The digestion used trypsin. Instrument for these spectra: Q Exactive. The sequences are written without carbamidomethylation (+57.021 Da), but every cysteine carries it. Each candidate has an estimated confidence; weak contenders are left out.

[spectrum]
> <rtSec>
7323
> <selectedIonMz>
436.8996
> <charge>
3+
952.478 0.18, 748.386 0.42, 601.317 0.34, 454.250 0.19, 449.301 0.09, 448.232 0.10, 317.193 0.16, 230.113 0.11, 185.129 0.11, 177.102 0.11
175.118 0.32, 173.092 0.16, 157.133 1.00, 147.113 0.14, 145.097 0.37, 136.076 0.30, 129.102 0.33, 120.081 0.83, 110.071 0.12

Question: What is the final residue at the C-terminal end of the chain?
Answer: The residue is arginine (R).

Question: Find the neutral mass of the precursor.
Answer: 1307.677 Da, found by subtracting 1.00728 from the m/z and multiplying the difference by 3.

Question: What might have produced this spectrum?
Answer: AITAGFFFHAAR
Match confidence: 99%

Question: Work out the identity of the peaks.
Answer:
- a2, 157.133
- imm(F), 120.081
- y6, 748.386
- int. TA-CO, 145.097
- y5, 601.317
- y1, 175.118
- y4, 454.250
- y8, 952.478
- int. TA, 173.092
- y3, 317.193
- imm(H), 110.071
- b2, 185.129
- int. TAG, 230.113
- y7++, 448.232

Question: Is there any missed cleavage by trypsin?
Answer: No missed cleavages.